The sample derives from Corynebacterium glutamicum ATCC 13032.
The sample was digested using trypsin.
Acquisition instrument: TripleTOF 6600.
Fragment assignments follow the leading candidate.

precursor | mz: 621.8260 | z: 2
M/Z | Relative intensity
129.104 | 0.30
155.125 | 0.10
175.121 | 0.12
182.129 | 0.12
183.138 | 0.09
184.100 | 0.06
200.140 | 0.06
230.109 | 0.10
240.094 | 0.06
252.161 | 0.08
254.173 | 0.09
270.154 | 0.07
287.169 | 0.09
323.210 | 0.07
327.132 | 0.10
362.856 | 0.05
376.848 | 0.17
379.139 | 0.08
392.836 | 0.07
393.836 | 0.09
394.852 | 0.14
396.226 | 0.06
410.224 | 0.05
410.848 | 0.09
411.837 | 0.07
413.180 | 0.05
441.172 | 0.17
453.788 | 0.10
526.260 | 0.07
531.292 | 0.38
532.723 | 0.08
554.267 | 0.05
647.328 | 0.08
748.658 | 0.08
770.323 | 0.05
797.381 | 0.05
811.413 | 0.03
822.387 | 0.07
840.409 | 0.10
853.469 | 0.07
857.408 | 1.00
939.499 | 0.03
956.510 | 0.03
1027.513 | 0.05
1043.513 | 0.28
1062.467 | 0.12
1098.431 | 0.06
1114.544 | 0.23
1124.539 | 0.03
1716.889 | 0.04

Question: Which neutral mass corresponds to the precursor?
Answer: The value is 1241.637 Da, the product of (m/z − 1.00728) and 2.

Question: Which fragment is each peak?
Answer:
175.12	y1
182.13	b2-18
200.14	b2
287.17	b3
327.13	internal PND
441.17	internal PNDN
526.26	b10-17^2
531.29	y4
857.41	y7
939.50	b9
1043.51	y9
1114.54	y10

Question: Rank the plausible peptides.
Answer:
1. KASVPNDNIER [very high]

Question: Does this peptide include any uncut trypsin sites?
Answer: Count: 1. Location: after K1.